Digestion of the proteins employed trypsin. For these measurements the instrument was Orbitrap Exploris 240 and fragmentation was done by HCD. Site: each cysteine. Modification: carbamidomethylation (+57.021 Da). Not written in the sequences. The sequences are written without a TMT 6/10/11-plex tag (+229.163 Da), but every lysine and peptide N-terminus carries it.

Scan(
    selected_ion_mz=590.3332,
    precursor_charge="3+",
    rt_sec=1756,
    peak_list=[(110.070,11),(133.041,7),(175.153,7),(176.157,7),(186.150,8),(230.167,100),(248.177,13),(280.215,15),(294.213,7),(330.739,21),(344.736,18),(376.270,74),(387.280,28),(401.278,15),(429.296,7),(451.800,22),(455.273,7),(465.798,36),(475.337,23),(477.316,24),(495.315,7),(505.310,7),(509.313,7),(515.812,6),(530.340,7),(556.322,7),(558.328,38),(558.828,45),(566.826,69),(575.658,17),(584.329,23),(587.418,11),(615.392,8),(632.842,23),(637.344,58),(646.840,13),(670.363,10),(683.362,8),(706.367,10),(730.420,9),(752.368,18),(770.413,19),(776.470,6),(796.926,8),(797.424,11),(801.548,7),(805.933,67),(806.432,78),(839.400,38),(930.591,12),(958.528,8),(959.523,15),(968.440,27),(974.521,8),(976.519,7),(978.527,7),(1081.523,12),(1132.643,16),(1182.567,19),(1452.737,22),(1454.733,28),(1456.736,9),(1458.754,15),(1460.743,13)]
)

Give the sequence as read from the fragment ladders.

The precursor ion (m/z 590.3332, charge 3+) has a neutral mass of 1767.978 Da.

y series, read from the C-terminus, starting from water plus a proton (19.018):
y1 376.270: +357.252 = K(+229.16)
y2 477.316: +101.046 = T
y3 637.344: +160.028 = C(+57.02)
y4 752.368: +115.024 = D
y5 839.400: +87.032 = S
y6 968.440: +129.040 = E
y7 1081.523: +113.083 = L/I
y8 1182.567: +101.044 = T
Last y -> MH+ (whole peptide): 586.42 = K(+229.16) with the terminal +229.16

Series: b; read from: N-terminus; start: a proton (1.007):
b1 587.418: +586.411 = K(+229.16) with the terminal +229.16
b3 801.548: +214.130 = maybe L/I + T; order not shown
b4 930.591: +129.043 = E
b6 1132.643: +202.052 = maybe D + S; order not shown
From the last b ion up to MH+ less water: 618.33 = a stretch that the mass alone does not identify

KTLESDCTK matches; calculated mass 1768.001 Da. The ladders do not distinguish L from I.

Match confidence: 0.99
Peak labels: C(cam) immonium (133.041); intact tag (230.167); b1²⁺ (294.213); b2²⁺ (344.736); y1 (376.270); b3²⁺ (401.278); b4²⁺ (465.798); y2 (477.316); b5²⁺ (509.313); b6²⁺ (566.826); p-H2O³⁺ (584.329); b1 (587.418); y3 (637.344); b7²⁺ (646.840); y4 (752.368); b3 (801.548); y5 (839.400); b4 (930.591); y6 (968.440); y7 (1081.523); b6 (1132.643); y8 (1182.567)